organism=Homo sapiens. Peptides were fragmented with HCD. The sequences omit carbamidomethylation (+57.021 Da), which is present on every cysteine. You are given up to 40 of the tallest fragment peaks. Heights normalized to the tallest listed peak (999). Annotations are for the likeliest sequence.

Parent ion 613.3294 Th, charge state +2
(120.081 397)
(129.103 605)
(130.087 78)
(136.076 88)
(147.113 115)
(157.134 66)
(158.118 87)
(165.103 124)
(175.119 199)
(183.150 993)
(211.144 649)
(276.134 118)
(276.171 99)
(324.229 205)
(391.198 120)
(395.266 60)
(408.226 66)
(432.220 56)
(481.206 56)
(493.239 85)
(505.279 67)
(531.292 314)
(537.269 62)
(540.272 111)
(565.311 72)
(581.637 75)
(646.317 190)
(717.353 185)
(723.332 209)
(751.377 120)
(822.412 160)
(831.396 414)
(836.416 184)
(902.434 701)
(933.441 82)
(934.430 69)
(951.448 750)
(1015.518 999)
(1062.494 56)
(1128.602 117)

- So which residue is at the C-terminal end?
  R (arginine).

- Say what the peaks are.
  175.12 (y1), 432.22 (y3), 531.29 (y4), 646.32 (y5), 717.35 (y6), 831.40 (y7), 902.43 (y8), 1015.52 (y9), 1128.60 (y10), 211.14 (b2), 324.23 (b3), 395.27 (b4), 183.15 (a2)

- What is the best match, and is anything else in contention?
  1) PILANADVQER (confidence 0.99)

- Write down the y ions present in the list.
  y1, y3, y4, y5, y6, y7, y8, y9 and y10.

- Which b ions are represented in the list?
  b2, b3 and b4.

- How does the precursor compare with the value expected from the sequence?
  The calculated m/z equals 613.3304; accordingly, the error equals -1.6 ppm.

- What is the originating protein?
  Proteasomal ubiquitin receptor ADRM1 (ADRM1, Q16186), residues 299 to 309.